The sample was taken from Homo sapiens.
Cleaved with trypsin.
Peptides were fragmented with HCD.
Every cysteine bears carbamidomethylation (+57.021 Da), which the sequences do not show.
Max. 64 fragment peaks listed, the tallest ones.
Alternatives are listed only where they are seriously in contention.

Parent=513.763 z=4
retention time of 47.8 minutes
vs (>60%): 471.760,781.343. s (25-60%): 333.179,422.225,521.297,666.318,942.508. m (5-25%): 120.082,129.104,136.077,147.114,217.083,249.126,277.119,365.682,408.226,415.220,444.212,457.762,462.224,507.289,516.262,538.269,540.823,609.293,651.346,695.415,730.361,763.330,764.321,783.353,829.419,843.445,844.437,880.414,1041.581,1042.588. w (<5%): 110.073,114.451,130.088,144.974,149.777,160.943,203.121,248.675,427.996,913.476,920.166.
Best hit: KYSHVDLVVMVDGFEGEK, 99%
Mods: none; Formula: C92H142N22O29S; Calculated monoisotopic mass: 2051.0034 Da; Cleavages seen: 12 of 17; Source protein: Serine--tRNA ligase, cytoplasmic (SARS1, P49591); Position in protein: 167-184
Peak identities:
110.073 immonium H
120.082 immonium F
129.104 y1-H2O+
130.088 y1-NH3+
136.077 immonium Y
147.114 y1+
249.126 int FE-CO
277.119 int FE
333.179 y3+
365.682 b6++
422.225 b7++
444.212 y4-H2O+
462.224 y4+
471.760 b8++
516.262 b4+
521.297 b9++
609.293 y5+
666.318 y6+
730.361 b6+
763.330 y7-H2O+
764.321 y7-NH3+
781.343 y7+
843.445 b7+
880.414 y8+
942.508 b8+
1041.581 b9+
1042.588 b9+ M+1